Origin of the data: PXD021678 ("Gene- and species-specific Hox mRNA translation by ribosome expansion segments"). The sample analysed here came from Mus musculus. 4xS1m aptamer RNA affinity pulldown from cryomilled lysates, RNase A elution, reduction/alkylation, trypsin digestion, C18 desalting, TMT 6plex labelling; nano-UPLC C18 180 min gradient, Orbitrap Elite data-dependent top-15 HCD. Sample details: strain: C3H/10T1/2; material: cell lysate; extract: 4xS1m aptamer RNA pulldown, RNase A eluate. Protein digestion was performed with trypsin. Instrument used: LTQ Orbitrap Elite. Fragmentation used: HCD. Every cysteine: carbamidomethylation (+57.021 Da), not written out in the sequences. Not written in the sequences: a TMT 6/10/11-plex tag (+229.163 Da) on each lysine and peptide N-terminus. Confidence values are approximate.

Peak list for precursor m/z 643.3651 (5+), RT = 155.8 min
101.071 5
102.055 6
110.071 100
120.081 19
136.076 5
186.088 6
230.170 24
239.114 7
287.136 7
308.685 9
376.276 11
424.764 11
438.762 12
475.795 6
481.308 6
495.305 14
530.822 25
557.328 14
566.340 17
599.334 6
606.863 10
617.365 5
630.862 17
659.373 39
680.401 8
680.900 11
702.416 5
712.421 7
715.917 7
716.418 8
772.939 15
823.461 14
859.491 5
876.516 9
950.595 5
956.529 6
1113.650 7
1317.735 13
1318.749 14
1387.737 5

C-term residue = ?
Residue: lysine (K).

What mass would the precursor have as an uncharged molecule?
Evaluating 5 × (m/z − 1.00728) gives 3211.789 Da.

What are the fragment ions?
| m/z | ion |
|---|---|
| 376.28 | y1 +K |
| 950.60 | y4 +CGK |
| 475.80 | y4++ |
| 1113.65 | y5 +Y |
| 557.33 | y5++ |
| 606.86 | y6++ +V |
| 680.40 | y7++ +F |
| 772.94 | y9++ +GQ |
| 823.46 | y10++ +T |
| 308.69 | b3++ +RTE |
| 876.52 | b5 +LF |
| 438.76 | b5++ |
| 495.31 | b6++ +I |
| 530.82 | b7++ +A |
| 566.34 | b8++ +A |
| 630.86 | b9++ +E |
| 1317.74 | b10 +G |
| 659.37 | b10++ |
| 715.92 | b11++ +I |
| 599.33 | b3-NH3 |
| 712.42 | b4-NH3 |
| 859.49 | b5-NH3 |
| 186.09 | internal-GQ |
| 239.11 | internal-HT |
| 287.14 | internal-TGQ |
| 101.07 | imm Q |
| 102.06 | imm E |
| 110.07 | imm H |
| 120.08 | imm F |
| 136.08 | imm Y |
| 230.17 | cleaved tag |
| 680.90 | y7++ isotope |
| 716.42 | b11++ isotope |
| 1318.75 | b10 isotope |

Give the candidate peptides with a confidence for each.
RTELFIAAEGIHTGQFVYCGKK
Reliability: secure, 99%

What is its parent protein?
Large ribosomal subunit protein uL2 (Rpl8, P62918), residues 72 to 93 (other genes whose proteins hold it: 1).